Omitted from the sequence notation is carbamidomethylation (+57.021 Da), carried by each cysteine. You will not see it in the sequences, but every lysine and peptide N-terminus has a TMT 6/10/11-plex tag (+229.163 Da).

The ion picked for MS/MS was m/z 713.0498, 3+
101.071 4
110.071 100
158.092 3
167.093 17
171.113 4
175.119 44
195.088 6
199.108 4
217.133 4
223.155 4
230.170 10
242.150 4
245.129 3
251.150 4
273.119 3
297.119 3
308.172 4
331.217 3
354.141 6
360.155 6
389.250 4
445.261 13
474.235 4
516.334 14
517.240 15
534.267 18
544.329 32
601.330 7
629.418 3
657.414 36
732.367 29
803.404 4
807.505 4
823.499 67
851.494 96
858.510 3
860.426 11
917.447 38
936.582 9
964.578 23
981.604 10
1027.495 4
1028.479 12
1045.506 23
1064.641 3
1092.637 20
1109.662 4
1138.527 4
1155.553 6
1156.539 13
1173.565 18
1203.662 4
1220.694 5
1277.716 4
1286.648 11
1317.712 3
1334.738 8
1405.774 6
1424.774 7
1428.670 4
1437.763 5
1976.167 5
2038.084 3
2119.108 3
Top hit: TNVLGHLQQGGAPTPFDR
Match probability: 99%
Runners-up: none
Modifications: only the fixed ones | Elemental formula: C91[13C]4H150N27[15N]O28 | Theoretical neutral mass: 2136.1279 Da | Precursor mass error: -0.1 ppm | Intensity explained: 91% | Cleavages seen: 13 of 17 | Measured neutral mass: 2136.128 Da | Order not shown by the fragments: G5-H6, P13-T14, P15-D17
Peak annotations: 101.071 (immonium Q), 110.071 (immonium H), 158.092 (y1-NH3), 167.093 (internal-GH-CO), 171.113 (internal-LG), 175.119 (y1), 195.088 (internal-GH), 199.108 (internal-PT), 217.133 (internal-PF-CO), 223.155 (internal-HL-CO), 230.170 (intact tag), 242.150 (internal-LQ), 245.129 (internal-PF), 251.150 (internal-HL), 273.119 (y2-NH3), 308.172 (internal-LGH), 331.217 (b1), 360.155 (internal-PFD), 445.261 (b2), 516.334 (a3), 517.240 (y4-NH3), 534.267 (y4), 544.329 (b3), 629.418 (a4), 657.414 (b4), 732.367 (y6), 803.404 (y7), 823.499 (a6), 851.494 (b6), 860.426 (y8), 917.447 (y9), 936.582 (a7), 964.578 (b7), 1027.495 (y10-H2O), 1028.479 (y10-NH3), 1045.506 (y10), 1064.641 (a8), 1092.637 (b8), 1155.553 (y11-H2O), 1156.539 (y11-NH3), 1173.565 (y11), 1203.662 (b9-NH3), 1220.694 (b9), 1277.716 (b10), 1286.648 (y12), 1317.712 (b11-NH3), 1334.738 (b11), 1405.774 (b12)

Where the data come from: Sample: Homo sapiens. The digest was prepared with trypsin. Spectrometer: Q Exactive HF-X. Charge deconvolution was applied to those fragments whose charge was readable.